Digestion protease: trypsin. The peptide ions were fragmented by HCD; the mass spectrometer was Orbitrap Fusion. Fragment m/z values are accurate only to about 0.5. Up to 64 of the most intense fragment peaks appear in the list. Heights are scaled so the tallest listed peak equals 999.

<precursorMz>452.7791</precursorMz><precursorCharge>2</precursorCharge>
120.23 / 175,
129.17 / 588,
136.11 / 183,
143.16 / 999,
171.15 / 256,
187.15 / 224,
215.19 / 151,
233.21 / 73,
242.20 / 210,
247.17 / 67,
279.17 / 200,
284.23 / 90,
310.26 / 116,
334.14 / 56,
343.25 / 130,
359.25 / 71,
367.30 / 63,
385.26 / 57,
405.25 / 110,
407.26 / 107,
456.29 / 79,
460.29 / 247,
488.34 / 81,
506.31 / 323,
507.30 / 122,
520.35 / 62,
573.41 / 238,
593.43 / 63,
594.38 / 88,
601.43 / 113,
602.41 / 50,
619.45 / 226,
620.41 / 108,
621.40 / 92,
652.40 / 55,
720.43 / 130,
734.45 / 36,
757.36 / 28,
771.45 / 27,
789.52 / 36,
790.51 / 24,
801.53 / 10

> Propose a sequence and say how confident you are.
GILTLKYP - 99%

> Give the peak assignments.
143.16 a2; 171.15 b2; 279.17 y2; 136.11 imm Y; 407.26 y3; 621.40 y5; 284.23 b3; 367.30 b4-H2O; 520.35 y4; 385.26 b4; 734.45 y6; 789.52 b7; 771.45 b7-H2O; 790.51 b7+i

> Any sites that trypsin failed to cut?
Count: 1. Location: after K6.